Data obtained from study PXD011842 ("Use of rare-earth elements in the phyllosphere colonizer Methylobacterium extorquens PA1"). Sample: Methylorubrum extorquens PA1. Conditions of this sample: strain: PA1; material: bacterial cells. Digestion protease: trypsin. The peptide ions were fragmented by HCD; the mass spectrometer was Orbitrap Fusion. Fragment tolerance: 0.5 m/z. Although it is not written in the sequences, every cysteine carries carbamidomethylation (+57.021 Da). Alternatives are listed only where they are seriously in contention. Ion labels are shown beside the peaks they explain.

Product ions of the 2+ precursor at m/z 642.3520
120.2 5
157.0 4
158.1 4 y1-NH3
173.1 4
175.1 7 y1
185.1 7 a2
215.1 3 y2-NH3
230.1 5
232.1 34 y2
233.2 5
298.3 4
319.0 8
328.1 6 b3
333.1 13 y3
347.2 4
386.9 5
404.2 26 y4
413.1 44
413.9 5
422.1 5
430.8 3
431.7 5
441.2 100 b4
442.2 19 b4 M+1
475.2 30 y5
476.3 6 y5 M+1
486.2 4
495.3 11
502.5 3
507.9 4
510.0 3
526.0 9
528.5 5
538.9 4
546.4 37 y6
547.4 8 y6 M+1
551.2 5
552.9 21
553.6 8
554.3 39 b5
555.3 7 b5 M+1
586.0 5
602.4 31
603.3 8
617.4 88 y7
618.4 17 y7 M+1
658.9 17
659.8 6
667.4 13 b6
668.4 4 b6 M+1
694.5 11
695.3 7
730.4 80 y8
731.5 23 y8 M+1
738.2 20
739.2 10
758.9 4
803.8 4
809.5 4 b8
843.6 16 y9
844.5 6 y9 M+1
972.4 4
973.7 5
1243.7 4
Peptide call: [Gln->pyro-Glu]-QTDLLLAAAATGR [very high]
Chemical formula: C55H94N16O19
Monoisotopic mass: 1282.6881 Da
Mass error: +1.0 ppm
Share of listed intensity explained: 65%
Cleavages seen: 10 of 12
Protein match: 2-dehydro-3-deoxyphosphooctonate aldolase (kdsA, A0A2N9AR32)